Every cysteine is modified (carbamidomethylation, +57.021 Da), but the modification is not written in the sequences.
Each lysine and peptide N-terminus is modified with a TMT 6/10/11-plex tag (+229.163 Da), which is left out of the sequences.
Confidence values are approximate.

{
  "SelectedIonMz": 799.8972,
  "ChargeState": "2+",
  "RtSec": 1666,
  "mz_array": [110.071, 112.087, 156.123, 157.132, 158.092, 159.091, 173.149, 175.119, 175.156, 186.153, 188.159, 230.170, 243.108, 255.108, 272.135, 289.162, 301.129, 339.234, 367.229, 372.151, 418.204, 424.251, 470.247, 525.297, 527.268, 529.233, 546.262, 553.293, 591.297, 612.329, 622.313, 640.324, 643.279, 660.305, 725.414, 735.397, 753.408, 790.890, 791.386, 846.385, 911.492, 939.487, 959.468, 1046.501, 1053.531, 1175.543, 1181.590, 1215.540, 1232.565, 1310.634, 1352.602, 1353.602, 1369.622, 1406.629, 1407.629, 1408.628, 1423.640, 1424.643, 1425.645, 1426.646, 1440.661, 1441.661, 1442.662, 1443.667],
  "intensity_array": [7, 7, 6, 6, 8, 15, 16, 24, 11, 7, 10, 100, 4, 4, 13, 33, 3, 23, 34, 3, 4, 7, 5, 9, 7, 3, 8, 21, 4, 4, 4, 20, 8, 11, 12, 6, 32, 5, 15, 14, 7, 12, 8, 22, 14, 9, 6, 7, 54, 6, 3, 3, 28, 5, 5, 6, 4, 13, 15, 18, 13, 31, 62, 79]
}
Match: HGESLWNQENR (99%)
Elemental formula: C65[13C]4H104N21[15N]O22
Calculated monoisotopic mass: 1597.7800 Da
Precursor mass error: -0.1 ppm
Share of listed intensity explained: 64%
Bonds covered: 10 of 10
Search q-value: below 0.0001
Protein: Phosphoglycerate mutase 2 (Pgam2, O70250)
Protein's organism: Mus musculus
Precursor neutral mass: 1597.780 Da
Fragment assignments: 175.119 y_1 | 289.162 y_2 | 418.204 y_3 | 546.262 y_4 | 660.305 y_5 | 846.385 y_6 | 959.468 y_7 | 1046.501 y_8 | 1175.543 y_9 | 1232.565 y_10 | 367.229 b_1 | 424.251 b_2 | 553.293 b_3 | 640.324 b_4 | 753.408 b_5 | 939.487 b_6 | 470.247 b_6++ | 1053.531 b_7 | 527.268 b_7++ | 1181.590 b_8 | 591.297 b_8++ | 1310.634 b_9 | 158.092 y_1-NH3 | 272.135 y_2-NH3 | 529.233 y_4-NH3 | 643.279 y_5-NH3 | 1215.540 y_10-NH3 | 622.313 b_4-H2O | 735.397 b_5-H2O | 339.234 a_1 | 525.297 a_3 | 612.329 a_4 | 725.414 a_5 | 911.492 a_6 | 790.890 prec-H2O++ | 791.386 prec-NH3++ | 243.108 int. NQ | 301.129 int. WN | 372.151 int. NQE | 110.071 H immonium | 112.087 R-NH3 immonium | 159.091 W immonium | 230.170 tag ion

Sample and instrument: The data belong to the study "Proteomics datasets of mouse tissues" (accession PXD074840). The sample was taken from Mus musculus. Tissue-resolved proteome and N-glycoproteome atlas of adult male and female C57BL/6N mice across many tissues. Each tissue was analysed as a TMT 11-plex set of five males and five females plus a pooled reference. The sample: strain: C57BL/6N; sex: male and female mixed in TMT set. For digestion, trypsin was used. The peptide ions were fragmented by HCD; the mass spectrometer was Orbitrap Exploris 240.